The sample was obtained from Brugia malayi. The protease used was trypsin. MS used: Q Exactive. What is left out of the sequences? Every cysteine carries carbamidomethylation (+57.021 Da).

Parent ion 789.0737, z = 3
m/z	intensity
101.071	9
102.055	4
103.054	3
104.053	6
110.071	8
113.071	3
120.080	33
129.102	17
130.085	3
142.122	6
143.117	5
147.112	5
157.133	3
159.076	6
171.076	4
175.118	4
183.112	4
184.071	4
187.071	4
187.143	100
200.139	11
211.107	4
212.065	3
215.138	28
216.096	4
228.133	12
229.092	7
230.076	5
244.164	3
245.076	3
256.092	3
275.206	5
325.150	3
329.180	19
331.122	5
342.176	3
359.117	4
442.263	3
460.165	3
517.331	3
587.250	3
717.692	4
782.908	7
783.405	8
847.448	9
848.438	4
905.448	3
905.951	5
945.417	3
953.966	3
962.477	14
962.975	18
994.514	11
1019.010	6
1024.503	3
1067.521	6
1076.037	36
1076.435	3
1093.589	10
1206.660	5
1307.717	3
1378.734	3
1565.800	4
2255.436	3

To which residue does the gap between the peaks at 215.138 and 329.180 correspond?
Observed 114.042, residue mass 114.043, matched to asparagine (N).

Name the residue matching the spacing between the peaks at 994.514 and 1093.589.
That is a gap of 99.075, so it matches valine (V) (residue mass 99.068).

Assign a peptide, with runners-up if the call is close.
* TINLNNMGEATIVFTNDELKK	99%

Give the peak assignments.
- 147.11: y1
- 275.21: y2
- 517.33: y4
- 847.45: y7
- 994.51: y8
- 1093.59: y9
- 1206.66: y10
- 1307.72: y11
- 1378.73: y12
- 782.91: y14^2
- 848.44: y15^2
- 905.45: y16^2
- 962.48: y17^2
- 1019.01: y18^2
- 1076.04: y19^2
- 717.69: y19^3
- 215.14: b2
- 329.18: b3
- 442.26: b4
- 129.10: y1-H2O
- 130.09: y1-NH3
- 953.97: y17-NH3^2
- 1067.52: y19-NH3^2
- 187.14: a2
- 159.08: internal GE-CO
- 187.07: internal GE
- 200.14: internal IN-CO
- 216.10: internal TN
- 228.13: internal IN
- 229.09: internal NN
- 230.08: internal ND
- 245.08: internal DE
- 331.12: internal TND
- 342.18: internal NLN
- 359.12: internal NDE
- 460.17: internal TNDE
- 102.06: imm. E
- 104.05: imm. M
- 120.08: imm. F
- 783.41: y14^2 isotope
- 905.95: y16^2 isotope
- 962.98: y17^2 isotope